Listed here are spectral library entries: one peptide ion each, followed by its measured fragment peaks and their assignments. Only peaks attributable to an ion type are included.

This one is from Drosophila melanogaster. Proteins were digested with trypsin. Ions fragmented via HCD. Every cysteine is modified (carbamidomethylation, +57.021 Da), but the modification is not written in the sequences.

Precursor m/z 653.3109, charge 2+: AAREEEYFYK
(115.087;5.50) [a2]
(120.082;48.58) [immonium F]
(129.103;38.84) [y1-H2O]
(130.087;32.15) [y1-NH3]
(136.076;100.00) [immonium Y]
(147.113;54.10) [y1]
(292.166;7.26) [y2-H2O]
(310.177;39.62) [y2]
(457.247;9.68) [y3]
(557.273;5.63) [b5]
(620.310;6.93) [y4]
(686.313;31.01) [b6]
(821.379;12.12) [a7]
(849.378;52.59) [b7]
(968.452;34.13) [a8]
(996.447;79.10) [b8]
(1007.440;3.67) [y7]
(1131.515;24.95) [a9]
(1159.512;31.93) [b9]
Probability correct: 0.99

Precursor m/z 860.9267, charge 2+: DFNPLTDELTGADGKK
(120.081;26.63) [immonium F]
(129.103;41.04) [y1-H2O]
(147.113;37.94) [y1]
(235.109;100.00) [a2]
(263.103;64.34) [b2]
(332.231;28.49) [y3]
(377.146;35.92) [b3]
(474.201;24.54) [b4]
(575.317;29.12) [y6]
(672.857;56.16) [y13++]
(676.367;57.33) [y7]
(918.489;26.12) [y9]
(1033.520;57.43) [y10]
(1134.569;86.70) [y11]
(1344.707;86.96) [y13]
Probability correct: 0.99